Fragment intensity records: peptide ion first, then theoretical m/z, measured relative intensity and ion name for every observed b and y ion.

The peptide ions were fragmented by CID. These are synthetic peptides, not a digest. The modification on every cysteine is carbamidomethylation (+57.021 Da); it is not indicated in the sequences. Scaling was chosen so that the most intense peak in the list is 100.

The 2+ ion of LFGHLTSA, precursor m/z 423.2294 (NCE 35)
• 177.087 : 32 = y2
• 228.124 : 3 = b4++
• 261.160 : 28 = b2
• 278.135 : 8 = y3
• 293.153 : 3 = y6++
• 318.181 : 1 = b3
• 335.190 : 5 = b6++
• 366.687 : 6 = y7++
• 378.706 : 37 = b7++
• 391.219 : 17 = y4
• 455.240 : 9 = b4
• 528.278 : 3 = y5
• 568.324 : 19 = b5
• 585.299 : 100 = y6
• 669.372 : 53 = b6
• 732.367 : 27 = y7
• 756.404 : 22 = b7

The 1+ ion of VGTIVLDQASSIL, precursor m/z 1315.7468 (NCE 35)
• 583.381 : 3 = b6
• 698.408 : 6 = b7
• 826.467 : 9 = b8
• 846.457 : 3 = y8
• 897.504 : 26 = b9
• 945.525 : 3 = y9
• 984.536 : 24 = b10
• 1071.568 : 24 = b11
• 1184.652 : 100 = b12

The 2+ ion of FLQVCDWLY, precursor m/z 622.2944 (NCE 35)
• 182.081 : 19 = y1
• 261.160 : 3 = b2
• 295.165 : 21 = y2
• 389.218 : 16 = b3
• 481.245 : 14 = y3
• 488.287 : 41 = b4
• 596.271 : 25 = y4
• 648.317 : 23 = b5
• 756.302 : 29 = y5
• 763.344 : 18 = b6
• 855.371 : 13 = y6
• 949.424 : 37 = b7
• 983.429 : 2 = y7
• 1062.508 : 100 = b8